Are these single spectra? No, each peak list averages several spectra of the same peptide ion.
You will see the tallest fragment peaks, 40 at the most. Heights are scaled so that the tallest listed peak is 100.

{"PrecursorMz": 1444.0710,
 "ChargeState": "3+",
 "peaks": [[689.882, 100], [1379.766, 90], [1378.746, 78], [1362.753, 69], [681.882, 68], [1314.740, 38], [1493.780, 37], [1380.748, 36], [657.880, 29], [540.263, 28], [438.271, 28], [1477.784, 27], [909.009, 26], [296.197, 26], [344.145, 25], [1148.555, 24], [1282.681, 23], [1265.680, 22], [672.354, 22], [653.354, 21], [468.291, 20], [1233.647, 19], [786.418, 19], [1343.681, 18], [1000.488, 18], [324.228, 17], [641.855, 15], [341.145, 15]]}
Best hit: LTVEDLTGGNFTITN[+0.9840]GGVFGSLMSTPIIN[+0.9840]PPQSAILGM[+15.9949]HAIK, 50%; LTVEDLTGGN[+0.9840]FTITNGGVFGSLMSTPIIN[+0.9840]PPQSAILGM[+15.9949]HAIK, 5%
Fragment ions for the leading candidate: y4 = 468.291 | y6 = 672.354 | y13 = 1378.746 | y13++ = 689.882 | y14 = 1493.780 | y17++ = 909.009 | b10 = 1000.488 | y13-CH4SO = 1314.740 | y13-CH4SO++ = 657.880 | b3-H2O = 296.197 | b5-H2O = 540.263 | b6-H2O = 653.354 | b13-H2O = 1343.681 | int PII = 324.228 | int VED = 344.145 | y13 13C = 1379.766 | y13 13C2 = 1380.748

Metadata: This one is from Escherichia coli. Fragmentation: HCD.